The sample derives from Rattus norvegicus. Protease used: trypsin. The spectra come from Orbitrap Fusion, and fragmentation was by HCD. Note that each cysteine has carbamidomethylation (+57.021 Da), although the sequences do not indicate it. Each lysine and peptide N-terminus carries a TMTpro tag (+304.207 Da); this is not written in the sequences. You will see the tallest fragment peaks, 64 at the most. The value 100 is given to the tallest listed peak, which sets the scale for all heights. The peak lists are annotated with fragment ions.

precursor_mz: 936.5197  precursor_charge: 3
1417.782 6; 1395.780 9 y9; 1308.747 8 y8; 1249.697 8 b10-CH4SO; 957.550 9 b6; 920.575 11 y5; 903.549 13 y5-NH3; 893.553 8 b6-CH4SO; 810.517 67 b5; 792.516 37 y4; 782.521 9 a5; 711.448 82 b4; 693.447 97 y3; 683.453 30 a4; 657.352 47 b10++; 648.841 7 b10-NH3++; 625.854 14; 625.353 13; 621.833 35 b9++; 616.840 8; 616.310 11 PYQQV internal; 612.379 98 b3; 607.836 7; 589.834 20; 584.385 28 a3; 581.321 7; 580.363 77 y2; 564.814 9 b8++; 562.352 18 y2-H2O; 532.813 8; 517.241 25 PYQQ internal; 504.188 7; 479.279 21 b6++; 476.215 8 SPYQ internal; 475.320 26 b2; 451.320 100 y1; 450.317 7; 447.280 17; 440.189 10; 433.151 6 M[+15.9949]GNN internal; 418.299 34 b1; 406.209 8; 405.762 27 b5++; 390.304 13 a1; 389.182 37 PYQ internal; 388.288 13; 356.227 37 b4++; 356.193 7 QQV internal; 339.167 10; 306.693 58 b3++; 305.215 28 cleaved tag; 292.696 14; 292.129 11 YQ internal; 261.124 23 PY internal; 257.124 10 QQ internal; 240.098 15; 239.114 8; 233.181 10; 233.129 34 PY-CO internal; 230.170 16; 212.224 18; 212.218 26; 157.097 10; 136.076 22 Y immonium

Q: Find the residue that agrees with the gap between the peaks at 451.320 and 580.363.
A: The spacing comes out at 129.043. That corresponds to glutamate (E), residue mass 129.043.

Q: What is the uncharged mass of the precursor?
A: Neutral mass: 2806.537 Da; formula: (m/z − 1.00728) × 3.

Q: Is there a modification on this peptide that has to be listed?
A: Yes - oxidation on M6.

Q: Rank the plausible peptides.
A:
* LGHVVM[+15.9949]GNNAVSPYQQVIEK - 0.99

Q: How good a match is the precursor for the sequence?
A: m/z (calc) = 936.5172; error = +2.7 ppm.

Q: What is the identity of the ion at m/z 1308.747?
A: The peak at m/z 1308.747 comes from y8, that is, the last 8 residues (PYQQVIEK), charge 1+.

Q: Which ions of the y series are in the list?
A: y1, y2, y3, y4, y5, y8 and y9.

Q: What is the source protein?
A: Eukaryotic translation initiation factor 3 subunit E (Eif3e, Q641X8), residues 388 to 407 (not unique: other genes encoding it, 1).